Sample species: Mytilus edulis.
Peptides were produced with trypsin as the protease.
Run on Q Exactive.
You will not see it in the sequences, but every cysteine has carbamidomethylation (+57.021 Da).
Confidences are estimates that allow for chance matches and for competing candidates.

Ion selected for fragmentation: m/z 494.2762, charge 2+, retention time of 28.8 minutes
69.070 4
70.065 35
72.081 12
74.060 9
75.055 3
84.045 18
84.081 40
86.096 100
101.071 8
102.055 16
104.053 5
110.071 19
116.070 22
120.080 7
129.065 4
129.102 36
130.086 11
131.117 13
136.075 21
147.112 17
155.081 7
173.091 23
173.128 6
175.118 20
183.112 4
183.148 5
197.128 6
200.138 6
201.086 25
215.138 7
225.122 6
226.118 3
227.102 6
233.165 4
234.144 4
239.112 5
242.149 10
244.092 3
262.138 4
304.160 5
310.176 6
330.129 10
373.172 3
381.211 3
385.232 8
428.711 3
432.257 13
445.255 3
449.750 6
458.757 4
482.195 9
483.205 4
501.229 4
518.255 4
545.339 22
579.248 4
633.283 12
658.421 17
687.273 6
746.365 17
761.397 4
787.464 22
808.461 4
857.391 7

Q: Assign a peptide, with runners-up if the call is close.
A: AEELLKER (99%)

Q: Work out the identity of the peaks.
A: E-H2O immonium = 84.045, K-NH3 immonium = 84.081, L/I immonium = 86.096, E immonium = 102.055, a(2) = 173.091, y(1) = 175.118, b(2) = 201.086, y(2) = 304.160, b(3) = 330.129, y(6)-H2O(2+) = 385.232, y(3) = 432.257, y(7)-H2O(2+) = 449.750, y(7)(2+) = 458.757, y(4) = 545.339, y(5) = 658.421, y(6) = 787.464

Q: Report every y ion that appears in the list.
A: y1, y2, y3, y4, y5, y6 and y7.

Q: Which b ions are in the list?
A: b2 and b3.

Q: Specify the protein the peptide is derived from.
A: Tyrosine-protein phosphatase non-receptor type (MEDL_4107, A0A8S3PZ24), residues 38 to 45.